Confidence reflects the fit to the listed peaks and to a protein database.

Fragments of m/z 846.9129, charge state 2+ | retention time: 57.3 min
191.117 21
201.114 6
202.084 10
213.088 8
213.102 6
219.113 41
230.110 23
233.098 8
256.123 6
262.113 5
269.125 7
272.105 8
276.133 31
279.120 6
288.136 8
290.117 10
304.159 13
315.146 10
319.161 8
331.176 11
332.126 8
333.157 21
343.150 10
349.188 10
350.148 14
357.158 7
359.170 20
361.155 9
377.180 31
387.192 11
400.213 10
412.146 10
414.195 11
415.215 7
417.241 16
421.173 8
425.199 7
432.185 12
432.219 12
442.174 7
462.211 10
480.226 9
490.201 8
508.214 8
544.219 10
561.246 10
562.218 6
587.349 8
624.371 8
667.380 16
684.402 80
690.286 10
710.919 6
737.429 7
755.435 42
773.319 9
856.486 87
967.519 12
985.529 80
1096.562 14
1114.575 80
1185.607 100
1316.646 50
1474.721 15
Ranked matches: {"FAGTMAEETAPAVLER": "very strong, 99%"}
Modifications: none | Monoisotopic mass: 1691.8189 Da | Precursor error: -4.5 ppm | Share of listed intensity explained: 74% | Bonds covered: 12 of 15 | Protein's organism: Rattus norvegicus
Assigned peaks:
| m/z | ion |
|---|---|
| 304.159 | y2 |
| 417.241 | y3 |
| 587.349 | y5 |
| 684.402 | y6 |
| 755.435 | y7 |
| 856.486 | y8 |
| 985.529 | y9 |
| 1114.575 | y10 |
| 1185.607 | y11 |
| 1316.646 | y12 |
| 1474.721 | y14 |
| 219.113 | b2 |
| 276.133 | b3 |
| 377.180 | b4 |
| 400.213 | y3-NH3 |
| 667.380 | y6-NH3 |
| 737.429 | y7-H2O |
| 967.519 | y9-H2O |
| 1096.562 | y10-H2O |
| 359.170 | b4-H2O |
| 561.246 | b6-H2O |
| 690.286 | b7-H2O |
| 191.117 | a2 |
| 349.188 | a4 |
| 230.110 | AGT internal |
| 272.105 | GTM-H2O internal |
| 290.117 | GTM internal |
| 332.126 | MAE internal |
| 361.155 | AGTM internal |

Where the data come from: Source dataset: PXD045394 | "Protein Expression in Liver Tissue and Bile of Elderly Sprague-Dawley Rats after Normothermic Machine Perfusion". organism=Rattus norvegicus. Conditions of this sample: strain: Sprague-Dawley; material: liver tissue. Digestion: trypsin. Instrument of acquisition: impact II.